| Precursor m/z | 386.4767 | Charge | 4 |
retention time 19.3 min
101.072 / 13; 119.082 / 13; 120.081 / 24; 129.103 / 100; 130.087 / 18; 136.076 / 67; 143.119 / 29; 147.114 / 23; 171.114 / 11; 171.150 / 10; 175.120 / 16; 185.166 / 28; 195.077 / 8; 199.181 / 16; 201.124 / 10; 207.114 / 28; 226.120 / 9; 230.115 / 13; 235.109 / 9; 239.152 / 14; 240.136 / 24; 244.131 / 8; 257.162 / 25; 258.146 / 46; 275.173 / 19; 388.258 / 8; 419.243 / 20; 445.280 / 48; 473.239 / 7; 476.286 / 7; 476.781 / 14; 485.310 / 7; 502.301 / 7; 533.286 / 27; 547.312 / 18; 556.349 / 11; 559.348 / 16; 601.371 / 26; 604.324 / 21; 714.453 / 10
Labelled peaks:
147.11  y1 +K
275.17  y2 +Q
388.26  y3 +L
445.28  y4 +G
601.37  y6 +GV
714.45  y7 +L
230.12  b2 +TQ
473.24  b4 +KD
129.10  y1-H2O
130.09  y1-NH3
257.16  y2-H2O
258.15  y2-NH3
101.07  Imm-Q
Top hit: TQKDLDKLGVGLQK
Estimated confidence: 0.99
Runners-up: -
Mods: none
Elemental formula: C67H119N19O22
Explained intensity: 43%
Backbone bonds with an ion: 8 of 13
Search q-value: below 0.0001
Observed mass: 1541.878 Da

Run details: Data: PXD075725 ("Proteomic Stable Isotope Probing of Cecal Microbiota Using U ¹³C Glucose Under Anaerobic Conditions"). The digestion used trypsin. Spectra from Orbitrap Fusion Lumos, fragmentation method HCD.